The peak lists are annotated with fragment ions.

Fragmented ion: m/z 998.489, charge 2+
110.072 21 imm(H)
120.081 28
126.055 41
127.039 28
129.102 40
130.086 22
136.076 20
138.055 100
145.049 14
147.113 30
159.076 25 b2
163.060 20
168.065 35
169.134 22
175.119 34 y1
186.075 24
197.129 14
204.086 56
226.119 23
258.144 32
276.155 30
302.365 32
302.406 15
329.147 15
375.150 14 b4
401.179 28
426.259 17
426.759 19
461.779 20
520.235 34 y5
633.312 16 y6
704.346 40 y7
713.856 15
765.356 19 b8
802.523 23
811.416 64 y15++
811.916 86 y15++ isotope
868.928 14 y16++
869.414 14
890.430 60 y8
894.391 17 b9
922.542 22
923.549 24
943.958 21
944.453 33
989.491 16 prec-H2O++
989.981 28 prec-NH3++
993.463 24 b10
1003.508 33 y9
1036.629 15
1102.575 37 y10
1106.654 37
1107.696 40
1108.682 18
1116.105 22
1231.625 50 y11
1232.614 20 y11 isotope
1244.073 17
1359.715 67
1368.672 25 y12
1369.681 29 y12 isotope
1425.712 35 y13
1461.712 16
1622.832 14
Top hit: SATDPVGHEVIWALGAGC(+57.02)R, firm
Mods: carbamidomethylation on C18
Explained intensity: 40%
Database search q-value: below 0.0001
Observed mass: 1994.963 Da
Stretches of unproven order: S1-A2, P5-V6, G15-C18

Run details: Organisms in this study: Mus musculus and Rattus norvegicus. Recorded for this sample: material: brain membrane fraction; treatment: none (input membranes); method: Q Exactive HF-X, HCD top25. Digestion enzyme: trypsin. The fragmentation method was HCD.